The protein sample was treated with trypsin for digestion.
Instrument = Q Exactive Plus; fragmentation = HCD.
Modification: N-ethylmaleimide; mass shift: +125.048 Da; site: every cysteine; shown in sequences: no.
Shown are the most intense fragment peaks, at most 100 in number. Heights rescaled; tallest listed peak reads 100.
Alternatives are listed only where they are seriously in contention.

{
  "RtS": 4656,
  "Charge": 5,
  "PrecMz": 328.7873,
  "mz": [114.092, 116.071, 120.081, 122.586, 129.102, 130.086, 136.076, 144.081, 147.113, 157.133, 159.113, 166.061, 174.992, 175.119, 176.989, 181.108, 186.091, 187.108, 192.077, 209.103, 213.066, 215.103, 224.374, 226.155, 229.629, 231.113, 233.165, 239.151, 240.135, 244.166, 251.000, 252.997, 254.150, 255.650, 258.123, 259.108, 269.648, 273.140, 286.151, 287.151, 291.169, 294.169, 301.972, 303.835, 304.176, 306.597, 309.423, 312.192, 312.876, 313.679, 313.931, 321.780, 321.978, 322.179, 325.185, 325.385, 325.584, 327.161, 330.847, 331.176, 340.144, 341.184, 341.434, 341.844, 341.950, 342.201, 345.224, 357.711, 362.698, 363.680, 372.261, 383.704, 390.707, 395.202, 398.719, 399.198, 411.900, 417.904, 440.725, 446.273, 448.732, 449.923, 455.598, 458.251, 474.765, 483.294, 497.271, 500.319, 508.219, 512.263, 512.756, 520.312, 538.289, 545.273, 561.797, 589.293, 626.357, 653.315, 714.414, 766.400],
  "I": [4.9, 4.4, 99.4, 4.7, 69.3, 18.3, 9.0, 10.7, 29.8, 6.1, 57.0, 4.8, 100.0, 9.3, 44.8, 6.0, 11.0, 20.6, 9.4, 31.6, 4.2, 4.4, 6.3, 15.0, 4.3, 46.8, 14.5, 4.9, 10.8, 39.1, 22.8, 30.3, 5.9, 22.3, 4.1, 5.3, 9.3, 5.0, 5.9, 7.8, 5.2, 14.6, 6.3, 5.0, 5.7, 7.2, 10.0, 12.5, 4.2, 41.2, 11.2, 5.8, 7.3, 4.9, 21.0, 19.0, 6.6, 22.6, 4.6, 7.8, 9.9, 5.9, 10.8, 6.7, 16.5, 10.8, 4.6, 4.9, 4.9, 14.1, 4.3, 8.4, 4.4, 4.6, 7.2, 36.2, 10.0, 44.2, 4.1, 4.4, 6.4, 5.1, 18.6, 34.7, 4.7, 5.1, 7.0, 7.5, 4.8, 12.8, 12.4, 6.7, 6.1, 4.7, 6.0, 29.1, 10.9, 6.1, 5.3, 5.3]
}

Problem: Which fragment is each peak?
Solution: y1 +K = 147.113, y2 +P = 244.166, y2++ = 122.586, y3 +K = 372.261, y4 +Q = 500.319, y6 +DV = 714.414, y6++ = 357.711, y8++ +PH = 474.765, y10++ +FR = 626.357, y10+++ = 417.904, y11+++ +L = 455.598, y1-H2O = 129.102, y1-NH3 = 130.086, y2-H2O = 226.155, y4-NH3 = 483.294, b2-H2O = 258.123, b2-NH3 = 259.108, b8-H2O++ = 512.263, b8-NH3++ = 512.756, b9-H2O++ = 561.797, precursor-H2O^5 = 325.185, precursor-NH3^5 = 325.385, int(FRPH) = 538.289, immonium F = 120.081, precursor-NH3^5 isotope = 325.584

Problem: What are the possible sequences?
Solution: QFLFRPHDVQKPK
Estimated probability: 0.99
Could also be: none in contention

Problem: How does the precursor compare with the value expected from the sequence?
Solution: The error is +0.4 ppm relative to the theoretical m/z of 328.7872.

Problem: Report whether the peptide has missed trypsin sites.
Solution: No.

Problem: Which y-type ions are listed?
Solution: y1, y2, y3, y4, y6, y8, y10 and y11.